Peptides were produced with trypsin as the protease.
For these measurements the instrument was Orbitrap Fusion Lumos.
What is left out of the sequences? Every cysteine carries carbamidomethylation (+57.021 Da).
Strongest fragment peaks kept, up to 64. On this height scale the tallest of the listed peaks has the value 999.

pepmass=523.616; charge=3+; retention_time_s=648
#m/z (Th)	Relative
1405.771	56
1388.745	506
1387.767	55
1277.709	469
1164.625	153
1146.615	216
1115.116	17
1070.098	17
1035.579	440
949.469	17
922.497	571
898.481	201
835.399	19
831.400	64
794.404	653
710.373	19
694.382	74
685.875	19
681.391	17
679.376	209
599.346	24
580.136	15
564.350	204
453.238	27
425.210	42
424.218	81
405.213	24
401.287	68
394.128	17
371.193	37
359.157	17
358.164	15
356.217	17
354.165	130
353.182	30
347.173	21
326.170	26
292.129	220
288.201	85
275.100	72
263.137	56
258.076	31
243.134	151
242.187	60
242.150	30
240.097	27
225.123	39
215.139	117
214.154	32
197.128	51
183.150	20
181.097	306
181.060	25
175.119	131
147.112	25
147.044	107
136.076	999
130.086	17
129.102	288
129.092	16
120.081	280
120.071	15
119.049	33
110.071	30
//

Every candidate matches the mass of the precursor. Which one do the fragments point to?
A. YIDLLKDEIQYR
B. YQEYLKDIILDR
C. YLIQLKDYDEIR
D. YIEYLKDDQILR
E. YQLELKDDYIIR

E fits best.

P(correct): 99%
Annotated peaks: immonium Y 136.076, y1 175.119, internal QL-CO 214.154, internal LE-CO 215.139, internal LE-H2O 225.123, internal QL 242.150, internal LK 242.187, internal LE 243.134, b2-NH3 275.100, y2 288.201, b2 292.129, internal QLE-H2O 353.182, internal LEL 356.217, internal KDD 359.157, internal QLE 371.193, y3 401.287, b3 405.213, y7-NH3(2+) 453.238, y4 564.350, y5 679.376, y11-H2O(2+) 694.382, y6 794.404, y7 922.497, y8 1035.579, y9-H2O 1146.615, y9 1164.625, y10 1277.709, y11-H2O 1387.767, y11-NH3 1388.745, y11 1405.771